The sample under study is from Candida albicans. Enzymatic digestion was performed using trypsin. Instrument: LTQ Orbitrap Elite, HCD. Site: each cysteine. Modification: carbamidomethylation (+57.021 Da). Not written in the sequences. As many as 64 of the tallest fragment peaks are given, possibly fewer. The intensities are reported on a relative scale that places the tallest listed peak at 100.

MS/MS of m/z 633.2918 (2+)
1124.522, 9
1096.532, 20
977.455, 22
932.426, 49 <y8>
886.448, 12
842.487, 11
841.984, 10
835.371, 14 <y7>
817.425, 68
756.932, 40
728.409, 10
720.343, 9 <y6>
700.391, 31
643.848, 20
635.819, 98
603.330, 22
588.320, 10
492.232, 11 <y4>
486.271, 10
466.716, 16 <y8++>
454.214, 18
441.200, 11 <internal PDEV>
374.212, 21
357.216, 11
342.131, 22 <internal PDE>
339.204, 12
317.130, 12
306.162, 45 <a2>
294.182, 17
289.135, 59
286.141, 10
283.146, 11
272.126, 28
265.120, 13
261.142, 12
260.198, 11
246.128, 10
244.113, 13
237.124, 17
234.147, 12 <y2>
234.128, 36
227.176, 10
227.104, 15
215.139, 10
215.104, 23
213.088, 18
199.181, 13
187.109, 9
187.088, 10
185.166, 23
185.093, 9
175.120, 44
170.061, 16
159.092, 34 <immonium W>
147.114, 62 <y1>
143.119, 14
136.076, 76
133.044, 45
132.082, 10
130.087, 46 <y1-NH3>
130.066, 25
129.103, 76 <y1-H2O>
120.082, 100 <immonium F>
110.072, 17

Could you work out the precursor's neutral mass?
Mass (neutral) 1264.569 Da, computed as (m/z − 1.00728) × 2.

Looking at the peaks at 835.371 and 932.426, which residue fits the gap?
It works out to 97.055, which fits proline (P) (residue mass 97.053).

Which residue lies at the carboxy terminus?
Lysine (K)

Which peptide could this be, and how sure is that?
- WFPDEVEESK 99%